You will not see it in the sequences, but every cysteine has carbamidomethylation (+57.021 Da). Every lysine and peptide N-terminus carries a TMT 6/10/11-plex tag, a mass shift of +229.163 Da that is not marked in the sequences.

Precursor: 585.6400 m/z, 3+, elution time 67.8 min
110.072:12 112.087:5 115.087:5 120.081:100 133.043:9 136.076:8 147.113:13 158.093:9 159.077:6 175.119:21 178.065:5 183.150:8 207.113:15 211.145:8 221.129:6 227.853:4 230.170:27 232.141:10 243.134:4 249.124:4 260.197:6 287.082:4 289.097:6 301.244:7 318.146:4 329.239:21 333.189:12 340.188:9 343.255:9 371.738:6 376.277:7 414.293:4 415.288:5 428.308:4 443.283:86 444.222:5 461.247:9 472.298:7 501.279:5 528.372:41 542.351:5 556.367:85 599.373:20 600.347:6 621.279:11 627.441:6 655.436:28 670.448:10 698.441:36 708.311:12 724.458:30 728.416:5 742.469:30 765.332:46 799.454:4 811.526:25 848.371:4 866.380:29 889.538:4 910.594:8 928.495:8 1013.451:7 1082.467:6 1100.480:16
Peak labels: 175.119 = y_1 | 232.141 = y_2 | 333.189 = y_3 | 461.247 = y_4 | 621.279 = y_5 | 708.311 = y_6 | 765.332 = y_7 | 866.380 = y_8 | 1013.451 = y_9 | 1100.480 = y_10 | 329.239 = b_1 | 443.283 = b_2 | 556.367 = b_3 | 655.436 = b_4 | 742.469 = b_5 | 889.538 = b_6 | 158.093 = y_1-NH3 | 444.222 = y_4-NH3 | 848.371 = y_8-H2O | 1082.467 = y_10-H2O | 724.458 = b_5-H2O | 301.244 = a_1 | 415.288 = a_2 | 528.372 = a_3 | 627.441 = a_4 | 159.077 = int TG | 221.129 = int FT-CO | 249.124 = int FT | 289.097 = int CQ | 112.087 = Imm-R-NH3 | 120.081 = Imm-F | 133.043 = Imm-C(cam) | 230.170 = tag ion
Top candidate: VNLVSFTGSCQTGR [0.99]
Modified residues: only the fixed ones
Formula: C71[13C]4H124N21[15N]O24S
Bond coverage: 13 of 13

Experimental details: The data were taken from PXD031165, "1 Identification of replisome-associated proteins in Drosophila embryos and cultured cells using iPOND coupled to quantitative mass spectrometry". Organism(s): Drosophila melanogaster. Sample conditions: extract: iPOND streptavidin pull-down of EdU-labelled nascent chromatin; multiplexed conditions: EdU pulse and thymidine chase replicates. Protein cleavage by trypsin. MS2 fragmentation method: HCD.